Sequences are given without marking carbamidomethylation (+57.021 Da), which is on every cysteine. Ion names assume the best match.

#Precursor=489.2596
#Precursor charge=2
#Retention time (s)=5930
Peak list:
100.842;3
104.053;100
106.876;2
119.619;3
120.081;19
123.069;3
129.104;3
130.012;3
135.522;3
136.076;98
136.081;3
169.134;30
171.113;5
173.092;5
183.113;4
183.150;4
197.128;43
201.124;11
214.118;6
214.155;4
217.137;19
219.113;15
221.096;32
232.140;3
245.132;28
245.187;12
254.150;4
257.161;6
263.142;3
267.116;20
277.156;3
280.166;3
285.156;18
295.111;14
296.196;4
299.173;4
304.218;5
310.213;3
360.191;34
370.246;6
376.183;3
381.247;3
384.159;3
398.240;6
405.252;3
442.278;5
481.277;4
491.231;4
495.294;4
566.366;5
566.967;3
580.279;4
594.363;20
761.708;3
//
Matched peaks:
mz,ion
221.096,y(2)+
384.159,y(3)+
580.279,y(5)+
171.113,b(2)+
398.240,b(5)+
495.294,b(6)+
594.363,b(7)+
370.246,a(5)+
566.366,a(7)+
169.134,int(PV-CO)
197.128,int(PV)
214.118,int(GVG)
263.142,int(VY)
267.116,int(YM-CO)
285.156,int(GVGA)
295.111,int(YM)
360.191,int(PVY)
491.231,int(PVYM)
104.053,immonium M
136.076,immonium Y
Match: IGVGAPVYMA [65%]
Measured neutral mass: 976.505 Da

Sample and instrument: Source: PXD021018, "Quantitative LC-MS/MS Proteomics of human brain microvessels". Sample origin: Homo sapiens. The sample: material: brain microvessels; extract: tryptic peptides (FASP). For digestion, trypsin was used. Tandem mass spectra were obtained on Q Exactive HF by means of HCD fragmentation.